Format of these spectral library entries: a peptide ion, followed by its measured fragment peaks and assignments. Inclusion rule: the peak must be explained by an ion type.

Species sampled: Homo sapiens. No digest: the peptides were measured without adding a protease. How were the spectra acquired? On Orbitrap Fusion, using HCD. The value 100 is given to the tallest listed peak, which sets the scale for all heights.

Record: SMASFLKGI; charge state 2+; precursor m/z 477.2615
84.0806: 48% (Imm-K-NH3),
86.0963: 39% (Imm-L/I),
104.0528: 9% (Imm-M),
120.0807: 64% (Imm-F),
132.1019: 8% (y1),
159.0767: 4% (int. AS),
189.1234: 7% (y2),
191.0850: 96% (a2),
207.1129: 8% (int. SF-CO),
219.0801: 60% (b2),
235.1079: 8% (int. SF),
242.1867: 13% (int. LK),
288.1348: 22% (int. ASF-H2O),
290.1172: 16% (b3),
306.1454: 14% (int. ASF),
317.2188: 27% (y3),
348.1919: 4% (int. SFL),
368.2242: 5% (y7²⁺),
377.1499: 5% (b4),
419.2297: 7% (int. ASFL),
430.3033: 13% (y4),
468.2555: 15% (precursor-H2O²⁺),
506.2068: 3% (b5-H2O),
577.3719: 13% (y5),
664.4041: 36% (y6),
717.4295: 5% (y7-H2O),
735.4412: 100% (y7),
765.3947: 4% (b7),
822.4191: 6% (b8)
ID confidence: high

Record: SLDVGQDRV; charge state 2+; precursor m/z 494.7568
84.0441: 4% (Imm-Q-NH3),
86.0962: 41% (Imm-L/I),
101.0707: 4% (Imm-Q),
118.0859: 5% (y1),
173.1283: 100% (a2),
186.0871: 4% (int. GQ),
187.1076: 10% (int. DV-CO),
201.1233: 36% (b2),
215.1026: 3% (int. DV),
229.1182: 3% (int. LD),
257.1607: 2% (y2-NH3),
274.1874: 8% (y2),
301.1140: 1% (int. GQD),
316.1504: 30% (b3),
372.1878: 2% (y3-NH3),
387.2242: 4% (a4),
389.2147: 3% (y3),
394.6996: 3% (y7²⁺),
415.2193: 7% (b4),
436.2193: 2% (b8²⁺),
485.7557: 5% (precursor-H2O²⁺),
517.2735: 5% (y4),
557.2687: 2% (y5-NH3),
574.2949: 57% (y5),
673.3671: 27% (y6),
771.3707: 2% (y7-NH3),
788.3917: 73% (y7)
ID confidence: high